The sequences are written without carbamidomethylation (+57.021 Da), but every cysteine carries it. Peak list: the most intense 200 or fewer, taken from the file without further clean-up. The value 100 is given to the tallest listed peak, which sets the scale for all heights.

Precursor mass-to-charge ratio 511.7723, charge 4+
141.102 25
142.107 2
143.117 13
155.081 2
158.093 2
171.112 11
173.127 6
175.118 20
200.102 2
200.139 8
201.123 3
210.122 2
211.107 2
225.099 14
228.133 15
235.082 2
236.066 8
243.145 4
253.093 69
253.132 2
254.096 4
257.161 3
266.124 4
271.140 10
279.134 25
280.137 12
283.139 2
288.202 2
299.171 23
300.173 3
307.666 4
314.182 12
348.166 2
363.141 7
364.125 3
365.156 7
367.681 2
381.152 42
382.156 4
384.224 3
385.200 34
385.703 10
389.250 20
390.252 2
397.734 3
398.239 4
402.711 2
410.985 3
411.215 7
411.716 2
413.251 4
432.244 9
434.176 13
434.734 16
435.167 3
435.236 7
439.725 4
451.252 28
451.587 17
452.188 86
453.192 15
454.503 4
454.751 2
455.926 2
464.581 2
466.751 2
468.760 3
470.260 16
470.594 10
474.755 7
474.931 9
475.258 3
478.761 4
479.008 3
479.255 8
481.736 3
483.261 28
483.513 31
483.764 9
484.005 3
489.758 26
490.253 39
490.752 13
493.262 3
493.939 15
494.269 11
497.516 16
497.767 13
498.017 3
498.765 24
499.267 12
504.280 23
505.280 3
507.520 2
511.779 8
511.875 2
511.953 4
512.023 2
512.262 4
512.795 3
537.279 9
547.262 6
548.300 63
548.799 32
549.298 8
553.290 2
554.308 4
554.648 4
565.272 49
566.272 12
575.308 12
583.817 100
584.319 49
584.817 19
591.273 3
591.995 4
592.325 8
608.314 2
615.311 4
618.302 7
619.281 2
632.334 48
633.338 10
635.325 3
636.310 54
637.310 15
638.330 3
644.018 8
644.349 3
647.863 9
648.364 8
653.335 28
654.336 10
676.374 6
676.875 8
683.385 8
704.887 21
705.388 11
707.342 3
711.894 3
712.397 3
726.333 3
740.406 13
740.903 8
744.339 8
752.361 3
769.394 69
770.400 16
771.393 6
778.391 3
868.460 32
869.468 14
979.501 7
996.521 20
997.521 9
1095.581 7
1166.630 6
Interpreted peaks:
175.118 → y1 +R
288.202 → y2 +L
389.250 → y3 +T
504.280 → y4 +D
632.334 → y5 +Q
769.394 → y6 +H
385.200 → y6²⁺
868.460 → y7 +V
434.734 → y7²⁺
996.521 → y8 +Q
498.765 → y8²⁺
1095.581 → y9 +V
548.300 → y9²⁺
1166.630 → y10 +A
583.817 → y10²⁺
704.887 → y11²⁺ +K(gg)
470.260 → y11³⁺
740.406 → y12²⁺ +A
493.939 → y12³⁺
253.093 → b2 +DH
381.152 → b3 +Q
452.188 → b4 +A
565.272 → b5 +L
283.139 → b5²⁺
636.310 → b6 +A
439.725 → b7²⁺ +K(gg)
158.093 → y1-NH3
615.311 → y5-NH3
307.666 → y5-H2O²⁺
752.361 → y6-NH3
979.501 → y8-NH3
489.758 → y8-H2O²⁺
490.253 → y8-NH3²⁺
575.308 → y10-NH3²⁺
235.082 → b2-H2O
363.141 → b3-H2O
364.125 → b3-NH3
434.176 → b4-H2O
435.167 → b4-NH3
547.262 → b5-H2O
618.302 → b6-H2O
619.281 → b6-NH3
225.099 → a2
537.279 → a5
608.314 → a6
507.520 → parent-NH3⁴⁺
143.117 → internal AV-CO
171.112 → internal AV
200.102 → internal QA
200.139 → internal VQ-CO
228.133 → internal VQ
266.124 → internal HQ
299.171 → internal AVQ
314.182 → internal AK(gg)
384.224 → internal QALA
398.239 → internal AVQV
413.251 → internal K(gg)AV
254.096 → b2 iso1
300.173 → internal AVQ iso1
382.156 → b3 iso1
385.703 → y6²⁺ iso1
390.252 → y3 iso1
435.236 → y7²⁺ iso1
453.192 → b4 iso1
470.594 → y11³⁺ iso1
490.752 → y8-NH3²⁺ iso1
494.269 → y12³⁺ iso1
499.267 → y8²⁺ iso1
505.280 → y4 iso1
548.799 → y9²⁺ iso1
549.298 → y9²⁺ iso2
566.272 → b5 iso1
584.319 → y10²⁺ iso1
584.817 → y10²⁺ iso2
633.338 → y5 iso1
637.310 → b6 iso1
705.388 → y11²⁺ iso1
740.903 → y12²⁺ iso1
770.400 → y6 iso1
869.468 → y7 iso1
997.521 → y8 iso1
Candidate: DHQALAK(gg)AVQVHQDTLR
Confidence in the match: almost certain
Not ruled out: none found
Formula: C86H142N30O28; Precursor error: -0.4 ppm; Bond coverage: 15 of 16; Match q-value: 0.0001; From protein: Protein argonaute-2 (Ago2, Q8CJG0); Taxon: Mus musculus; Neutral mass: 2043.060 Da

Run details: The sample was taken from Mus musculus. Proteins were digested with trypsin. Instrument: Q Exactive (fragmentation by HCD).